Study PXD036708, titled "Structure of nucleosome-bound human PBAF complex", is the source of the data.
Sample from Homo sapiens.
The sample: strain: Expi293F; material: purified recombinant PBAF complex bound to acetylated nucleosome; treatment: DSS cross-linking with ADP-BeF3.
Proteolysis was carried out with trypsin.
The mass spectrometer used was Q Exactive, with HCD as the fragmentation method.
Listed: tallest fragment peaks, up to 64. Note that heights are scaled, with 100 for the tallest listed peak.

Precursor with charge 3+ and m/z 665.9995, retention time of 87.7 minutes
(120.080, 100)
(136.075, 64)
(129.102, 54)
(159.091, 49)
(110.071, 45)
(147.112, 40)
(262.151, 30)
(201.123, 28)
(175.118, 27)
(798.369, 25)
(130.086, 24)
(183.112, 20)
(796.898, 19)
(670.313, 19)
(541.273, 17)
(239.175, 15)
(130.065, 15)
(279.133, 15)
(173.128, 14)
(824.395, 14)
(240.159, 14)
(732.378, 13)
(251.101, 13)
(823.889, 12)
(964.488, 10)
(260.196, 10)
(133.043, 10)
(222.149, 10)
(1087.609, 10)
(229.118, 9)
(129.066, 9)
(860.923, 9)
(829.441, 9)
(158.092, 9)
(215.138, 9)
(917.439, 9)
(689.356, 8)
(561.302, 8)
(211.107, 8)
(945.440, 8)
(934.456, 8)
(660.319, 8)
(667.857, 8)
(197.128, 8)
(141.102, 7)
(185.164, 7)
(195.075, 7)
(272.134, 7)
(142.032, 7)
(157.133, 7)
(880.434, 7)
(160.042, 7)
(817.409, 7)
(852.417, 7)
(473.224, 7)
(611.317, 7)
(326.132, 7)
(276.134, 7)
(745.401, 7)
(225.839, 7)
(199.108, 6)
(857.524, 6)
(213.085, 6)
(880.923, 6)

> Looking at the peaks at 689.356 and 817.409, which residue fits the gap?
Gap of 128.053 observed, consistent with residue mass 128.059 for glutamine (Q).

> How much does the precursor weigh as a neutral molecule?
Evaluating 3 × (m/z − 1.00728) gives 1994.977 Da.

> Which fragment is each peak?
y1 +R 175.12
y2 +S 262.15
y5 +AID 561.30
y6 +Q 689.36
y7 +Q 817.41
y8 +F 964.49
y10 2+ +EK 611.32
y11 2+ +L 667.86
y12 2+ +E 732.38
y13 2+ +E 796.90
y14 2+ +Q 860.92
y15 2+ +F 934.46
b2 +QF 276.13
y1-NH3 158.09
y14-NH3 2+ 852.42
p-NH3 3+ 660.32
imm F 120.08

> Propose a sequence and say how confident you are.
QFQEELEKFQQAIDSR
How sure: 90%